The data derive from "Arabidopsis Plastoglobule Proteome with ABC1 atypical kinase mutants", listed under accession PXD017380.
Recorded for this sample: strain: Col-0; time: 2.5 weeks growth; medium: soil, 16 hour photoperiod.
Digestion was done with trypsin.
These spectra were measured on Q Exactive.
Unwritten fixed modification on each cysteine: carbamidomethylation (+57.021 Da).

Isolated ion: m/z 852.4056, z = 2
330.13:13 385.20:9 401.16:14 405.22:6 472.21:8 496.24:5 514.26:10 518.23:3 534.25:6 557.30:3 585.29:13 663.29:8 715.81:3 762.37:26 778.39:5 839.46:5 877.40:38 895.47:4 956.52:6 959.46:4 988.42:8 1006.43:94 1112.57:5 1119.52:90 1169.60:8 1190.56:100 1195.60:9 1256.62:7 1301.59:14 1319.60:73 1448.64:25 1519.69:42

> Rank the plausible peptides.
LAAEEAIEDVEETER (very high)

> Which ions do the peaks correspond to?
405.22 = y3, 534.25 = y4, 663.29 = y5, 762.37 = y6, 877.40 = y7, 1006.43 = y8, 1119.52 = y9, 1190.56 = y10, 1319.60 = y11, 1448.64 = y12, 1519.69 = y13, 385.20 = b4, 514.26 = b5, 585.29 = b6, 988.42 = y8-H2O, 1301.59 = y11-H2O, 715.81 = y12-H2O++, 496.24 = b5-H2O

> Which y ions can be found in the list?
y3, y4, y5, y6, y7, y8, y9, y10, y11, y12 and y13.

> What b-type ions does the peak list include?
b4, b5 and b6.